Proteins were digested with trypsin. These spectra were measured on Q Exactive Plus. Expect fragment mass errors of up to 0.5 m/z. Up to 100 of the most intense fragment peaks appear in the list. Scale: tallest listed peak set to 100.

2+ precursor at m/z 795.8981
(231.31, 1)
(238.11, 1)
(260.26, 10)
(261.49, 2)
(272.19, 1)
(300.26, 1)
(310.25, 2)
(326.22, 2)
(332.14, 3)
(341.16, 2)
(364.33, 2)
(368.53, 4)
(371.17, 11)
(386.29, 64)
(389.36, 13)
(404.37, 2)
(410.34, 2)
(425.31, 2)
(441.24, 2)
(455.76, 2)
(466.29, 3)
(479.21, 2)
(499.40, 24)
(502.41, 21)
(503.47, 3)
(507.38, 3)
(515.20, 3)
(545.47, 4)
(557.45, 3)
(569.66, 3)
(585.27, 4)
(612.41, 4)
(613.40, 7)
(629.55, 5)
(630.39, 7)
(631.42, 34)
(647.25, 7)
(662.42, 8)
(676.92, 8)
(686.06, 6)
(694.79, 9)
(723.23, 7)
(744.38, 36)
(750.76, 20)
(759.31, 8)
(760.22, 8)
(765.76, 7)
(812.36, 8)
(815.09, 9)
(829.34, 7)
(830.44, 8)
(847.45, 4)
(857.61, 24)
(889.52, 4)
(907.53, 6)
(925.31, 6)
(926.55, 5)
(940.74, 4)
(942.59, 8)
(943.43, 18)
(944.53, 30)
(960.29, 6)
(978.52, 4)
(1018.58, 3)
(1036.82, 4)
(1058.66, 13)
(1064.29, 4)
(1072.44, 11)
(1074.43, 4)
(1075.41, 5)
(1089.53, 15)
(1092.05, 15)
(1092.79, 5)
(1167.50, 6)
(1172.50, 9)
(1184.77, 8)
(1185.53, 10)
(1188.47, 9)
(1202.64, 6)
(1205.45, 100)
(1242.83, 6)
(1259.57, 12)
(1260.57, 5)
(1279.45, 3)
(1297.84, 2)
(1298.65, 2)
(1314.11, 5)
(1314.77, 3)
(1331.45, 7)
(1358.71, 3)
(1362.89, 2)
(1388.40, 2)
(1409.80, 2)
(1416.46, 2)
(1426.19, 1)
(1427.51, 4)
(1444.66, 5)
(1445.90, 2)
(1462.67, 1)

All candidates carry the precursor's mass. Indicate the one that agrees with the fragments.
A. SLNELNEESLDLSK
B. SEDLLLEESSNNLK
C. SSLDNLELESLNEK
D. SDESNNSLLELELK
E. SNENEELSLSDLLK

D, SDESNNSLLELELK.

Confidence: 0.99
Annotated peaks:
- 260.26: y2
- 332.14: b3
- 389.36: y3
- 502.41: y4
- 503.47: y4 iso1
- 515.20: b5-H2O
- 613.40: y5-H2O
- 631.42: y5
- 647.25: b6
- 694.79: y12++
- 744.38: y6
- 829.34: b8-H2O
- 830.44: b8-NH3
- 847.45: b8
- 857.61: y7
- 942.59: b9-H2O
- 943.43: b9-NH3
- 944.53: y8
- 1058.66: y9
- 1072.44: b10-NH3
- 1089.53: b10
- 1185.53: b11-NH3
- 1202.64: b11
- 1444.66: b13